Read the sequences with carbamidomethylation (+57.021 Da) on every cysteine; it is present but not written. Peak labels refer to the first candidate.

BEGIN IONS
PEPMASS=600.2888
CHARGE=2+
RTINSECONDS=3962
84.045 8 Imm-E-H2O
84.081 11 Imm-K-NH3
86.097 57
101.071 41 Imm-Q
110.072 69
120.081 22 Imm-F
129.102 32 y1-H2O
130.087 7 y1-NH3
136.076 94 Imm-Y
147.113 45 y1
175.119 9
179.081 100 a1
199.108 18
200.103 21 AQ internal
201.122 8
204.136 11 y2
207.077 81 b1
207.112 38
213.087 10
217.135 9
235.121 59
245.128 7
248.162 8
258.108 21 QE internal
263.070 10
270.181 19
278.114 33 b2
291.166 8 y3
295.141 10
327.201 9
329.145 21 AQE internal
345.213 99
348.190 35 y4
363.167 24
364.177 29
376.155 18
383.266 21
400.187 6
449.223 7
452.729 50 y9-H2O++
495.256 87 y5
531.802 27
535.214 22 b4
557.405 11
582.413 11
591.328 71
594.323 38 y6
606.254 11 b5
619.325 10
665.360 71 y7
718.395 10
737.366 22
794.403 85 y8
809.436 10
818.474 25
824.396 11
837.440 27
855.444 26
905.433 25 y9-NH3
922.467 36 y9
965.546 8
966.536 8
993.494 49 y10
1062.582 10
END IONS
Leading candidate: [Carbamyl]-YAQEAVFGSGK
Posterior probability: 0.99
Mods: carbamylation on the N-terminus
Formula: C53H78N14O18
Intensity explained: 56%
Source protein: E3 ubiquitin-protein ligase RNF216 (RNF216, Q9NWF9)
Position in protein: 544-554
Protein's organism: Homo sapiens
Neutral mass: 1198.563 Da
Order not fixed by the main ion series: none

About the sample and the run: Sample source (organism): Homo sapiens. Proteins were cut into peptides with trypsin. The technique used to fragment the peptides was HCD.